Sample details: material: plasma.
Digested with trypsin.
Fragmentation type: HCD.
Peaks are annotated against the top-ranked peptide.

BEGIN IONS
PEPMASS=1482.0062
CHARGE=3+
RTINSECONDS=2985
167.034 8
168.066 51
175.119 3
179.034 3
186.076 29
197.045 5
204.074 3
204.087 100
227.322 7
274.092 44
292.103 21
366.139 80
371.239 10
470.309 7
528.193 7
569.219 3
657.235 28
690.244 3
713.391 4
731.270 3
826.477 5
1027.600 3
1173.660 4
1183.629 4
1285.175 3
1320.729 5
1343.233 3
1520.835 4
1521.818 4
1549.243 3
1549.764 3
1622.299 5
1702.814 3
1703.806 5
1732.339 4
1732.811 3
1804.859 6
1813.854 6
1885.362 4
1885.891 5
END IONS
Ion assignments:
- y1 +R, 175.119
- y3 +PV, 371.239
- y4 +V, 470.309
- y6 +QD, 713.391
- y7 +L, 826.477
- y10 +FTV, 1173.660
- y11 +F, 1320.729
- y13 +SL, 1520.835
- ox HexNAc-2H2O, 168.066
- ox HexNAc-H2O, 186.076
- ox HexNAc, 204.087
- ox HexHexNAc, 366.139
- ox Hex2HexNAc, 528.193
- Y1++, 1183.629
- Y2++, 1285.175
Best match: VSNQTLSLFFTVLQDVPVR, glycosylated (about 2280 Da of glycan, composition uncertain), taking the precursor as the M+1 isotope peak (0.90)